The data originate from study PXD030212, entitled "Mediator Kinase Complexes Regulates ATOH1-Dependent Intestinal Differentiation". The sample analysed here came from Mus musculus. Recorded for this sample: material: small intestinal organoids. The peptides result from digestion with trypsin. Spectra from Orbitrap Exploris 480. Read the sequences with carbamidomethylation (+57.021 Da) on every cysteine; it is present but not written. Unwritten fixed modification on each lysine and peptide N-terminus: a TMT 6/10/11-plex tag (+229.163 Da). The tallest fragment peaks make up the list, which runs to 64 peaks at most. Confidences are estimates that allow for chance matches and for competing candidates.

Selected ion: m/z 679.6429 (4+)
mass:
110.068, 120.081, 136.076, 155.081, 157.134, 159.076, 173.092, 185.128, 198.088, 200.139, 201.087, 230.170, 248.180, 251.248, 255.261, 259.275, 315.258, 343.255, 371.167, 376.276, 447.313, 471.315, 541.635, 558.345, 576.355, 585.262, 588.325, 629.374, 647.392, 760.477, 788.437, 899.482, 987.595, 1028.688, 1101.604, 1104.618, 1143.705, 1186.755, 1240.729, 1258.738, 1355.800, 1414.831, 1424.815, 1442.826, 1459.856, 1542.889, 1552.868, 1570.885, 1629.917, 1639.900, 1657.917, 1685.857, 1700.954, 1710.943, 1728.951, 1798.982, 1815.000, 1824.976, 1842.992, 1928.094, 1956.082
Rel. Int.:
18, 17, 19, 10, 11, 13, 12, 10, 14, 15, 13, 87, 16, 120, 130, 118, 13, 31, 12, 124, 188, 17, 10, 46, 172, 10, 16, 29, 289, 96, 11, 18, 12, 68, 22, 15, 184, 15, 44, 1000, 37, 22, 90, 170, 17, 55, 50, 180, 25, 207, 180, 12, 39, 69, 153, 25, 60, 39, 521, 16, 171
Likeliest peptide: IQSLKDDPSQSANLLAEAK
Confidence in the match: high, 99%
Mods: only the fixed ones; Chemical formula: C110[13C]12H206N27[15N]3O38; Precursor mass error: +0.1 ppm; Cleavages seen: 17 of 18; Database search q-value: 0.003; Observed mass: 2714.542 Da; Specificity: one end was not made by the enzyme
Fragment matches: 376.276 (y1 +K); 447.313 (y2 +A); 576.355 (y3 +E); 647.392 (y4 +A); 760.477 (y5 +L); 987.595 (y7 +NL); 343.255 (b1 +I); 471.315 (b2 +Q); 558.345 (b3 +S); 1028.688 (b5 +LK); 1143.705 (b6 +D); 1258.738 (b7 +D); 1355.800 (b8 +P); 1442.826 (b9 +S); 1570.885 (b10 +Q); 1657.917 (b11 +S); 1728.951 (b12 +A); 1842.992 (b13 +N); 1956.082 (b14 +L); 1240.729 (b7-H2O); 1424.815 (b9-H2O); 1552.868 (b10-H2O); 1639.900 (b11-H2O); 1710.943 (b12-H2O); 1824.976 (b13-H2O); 315.258 (a1); 1414.831 (a9); 1542.889 (a10); 1629.917 (a11); 1700.954 (a12); 1815.000 (a13); 1928.094 (a14); 157.134 (internal-LA-CO); 159.076 (internal-SA); 173.092 (internal-AE-CO); 185.128 (internal-LA); 201.087 (internal-AE); 585.262 (internal-PSQSAN); 230.170 (whole tag)